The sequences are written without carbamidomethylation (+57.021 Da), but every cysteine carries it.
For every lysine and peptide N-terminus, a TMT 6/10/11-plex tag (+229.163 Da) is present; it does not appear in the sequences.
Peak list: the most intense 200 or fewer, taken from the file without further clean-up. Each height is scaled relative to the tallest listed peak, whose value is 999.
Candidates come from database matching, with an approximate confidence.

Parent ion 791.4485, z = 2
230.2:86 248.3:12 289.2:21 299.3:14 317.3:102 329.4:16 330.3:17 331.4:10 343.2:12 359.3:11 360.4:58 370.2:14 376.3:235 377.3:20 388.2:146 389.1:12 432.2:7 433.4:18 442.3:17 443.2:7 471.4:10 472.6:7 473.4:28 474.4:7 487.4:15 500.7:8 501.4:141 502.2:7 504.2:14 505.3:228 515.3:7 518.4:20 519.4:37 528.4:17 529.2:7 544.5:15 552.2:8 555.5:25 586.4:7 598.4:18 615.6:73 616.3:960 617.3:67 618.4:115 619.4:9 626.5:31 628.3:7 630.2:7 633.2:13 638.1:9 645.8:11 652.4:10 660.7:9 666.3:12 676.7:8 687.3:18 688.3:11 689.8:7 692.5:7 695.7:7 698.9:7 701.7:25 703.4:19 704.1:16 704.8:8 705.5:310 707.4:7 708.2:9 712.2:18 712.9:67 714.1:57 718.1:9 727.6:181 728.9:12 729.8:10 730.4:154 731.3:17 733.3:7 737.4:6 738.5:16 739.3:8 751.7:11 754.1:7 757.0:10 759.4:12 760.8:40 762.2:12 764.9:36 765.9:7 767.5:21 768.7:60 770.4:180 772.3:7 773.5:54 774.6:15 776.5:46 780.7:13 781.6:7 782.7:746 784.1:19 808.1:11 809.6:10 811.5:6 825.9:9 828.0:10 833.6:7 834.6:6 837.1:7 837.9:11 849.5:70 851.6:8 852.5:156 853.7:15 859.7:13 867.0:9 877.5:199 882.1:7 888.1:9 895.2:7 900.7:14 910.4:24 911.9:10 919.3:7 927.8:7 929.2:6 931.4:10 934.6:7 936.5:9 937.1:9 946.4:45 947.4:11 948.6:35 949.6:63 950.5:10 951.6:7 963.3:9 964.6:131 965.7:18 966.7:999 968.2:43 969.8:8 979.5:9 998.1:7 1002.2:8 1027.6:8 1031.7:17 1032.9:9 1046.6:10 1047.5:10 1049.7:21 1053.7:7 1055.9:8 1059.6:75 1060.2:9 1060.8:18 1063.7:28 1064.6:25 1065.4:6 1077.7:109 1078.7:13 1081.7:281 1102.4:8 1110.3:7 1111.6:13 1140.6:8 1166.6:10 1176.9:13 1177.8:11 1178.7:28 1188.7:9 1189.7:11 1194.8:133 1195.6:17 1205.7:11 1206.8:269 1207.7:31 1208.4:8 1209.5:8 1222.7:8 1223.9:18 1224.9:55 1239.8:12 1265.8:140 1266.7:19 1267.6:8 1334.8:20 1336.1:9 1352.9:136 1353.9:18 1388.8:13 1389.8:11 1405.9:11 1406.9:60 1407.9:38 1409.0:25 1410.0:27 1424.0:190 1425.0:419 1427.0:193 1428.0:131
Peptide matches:
- SALDNFSIEK, almost certain
Formula: C65[13C]8H118N14[15N]2O22
Theoretical neutral mass: 1580.8816 Da
Explained intensity: 63%
Bond coverage: 9 of 9
Protein's organism: Paratrimastix pyriformis
Specificity: one end was not made by the enzyme
Order not shown by the fragments: none
Peak annotations: y1 (376.3), y2 (505.3), y3 (618.4), y4 (705.5), y5 (852.5), y6 (966.7), y7 (1081.7), y8 (1194.8), y9 (1265.8), b1 (317.3), b2 (388.2), b3 (501.4), b4 (616.3), b5 (730.4), b6 (877.5), b7 (964.6), b8 (1077.7), b9 (1206.8), y6-18 (948.6), y6-17 (949.6), y7-18 (1063.7), b7-18 (946.4), b8-18 (1059.6), a1 (289.2), a2 (360.4), a3 (473.4), a6 (849.5), a8 (1049.7), a9 (1178.7), prec-18^2 (782.7), y1+i (377.3), b2+i (389.1), b3+i (502.2), b4+i (617.3), y3+i (619.4), b5+i (731.3), y5+i (853.7), b7-18+i (947.4), y6-17+i (950.5), b7+i (965.7), b8+i (1078.7), y8+i (1195.6), b9+i (1207.7), y9+i (1266.7)

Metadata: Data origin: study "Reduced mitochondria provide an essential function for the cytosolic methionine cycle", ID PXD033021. Material from Paratrimastix pyriformis was analysed. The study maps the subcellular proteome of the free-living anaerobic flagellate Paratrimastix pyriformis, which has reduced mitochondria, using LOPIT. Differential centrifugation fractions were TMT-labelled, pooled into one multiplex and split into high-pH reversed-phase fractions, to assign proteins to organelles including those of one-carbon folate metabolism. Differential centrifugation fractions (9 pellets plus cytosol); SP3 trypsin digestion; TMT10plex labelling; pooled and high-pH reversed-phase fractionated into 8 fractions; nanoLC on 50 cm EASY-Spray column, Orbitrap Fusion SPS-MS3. The sample: material: cells; tmt channels: differential centrifugation subcellular fractions (LOPIT). The proteins were cleaved with trypsin. Instrument and fragmentation method: Orbitrap Fusion, CID. Fragment masses are of low resolution, good to about 0.5 m/z.